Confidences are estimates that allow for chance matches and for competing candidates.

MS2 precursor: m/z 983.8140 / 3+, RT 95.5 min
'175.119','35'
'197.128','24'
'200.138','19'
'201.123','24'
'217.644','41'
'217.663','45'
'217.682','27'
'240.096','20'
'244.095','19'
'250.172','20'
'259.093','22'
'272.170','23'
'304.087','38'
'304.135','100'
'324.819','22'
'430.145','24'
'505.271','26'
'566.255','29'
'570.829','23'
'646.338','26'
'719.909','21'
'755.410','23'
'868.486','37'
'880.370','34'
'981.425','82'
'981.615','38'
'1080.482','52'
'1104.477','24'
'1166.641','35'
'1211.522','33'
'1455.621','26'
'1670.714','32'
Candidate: LRELENLIANLGTGDEMVTDQAFEDR (highly likely, 90%)
Modified residues: none
Elemental formula: C124H201N35O46S
Theoretical neutral mass: 2948.4186 Da
Explained intensity: 42%
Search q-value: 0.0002
Protein match: Laminin subunit gamma-1 (LAMC1, F1MD77)
Position in protein: 1048-1073
Assignments:
mz,ion
175.119,y1
566.255,y4
880.370,y7
981.425,y8
1080.482,y9
1211.522,y10
1455.621,y12
1670.714,y15
755.410,b6
868.486,b7
1166.641,b10
201.123,VT internal

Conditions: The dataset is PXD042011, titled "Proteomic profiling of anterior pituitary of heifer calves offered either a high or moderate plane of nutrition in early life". Origin (species): Bos taurus. The enzyme used for digestion was trypsin. Fragmentation was carried out by HCD, with Q Exactive HF as the instrument.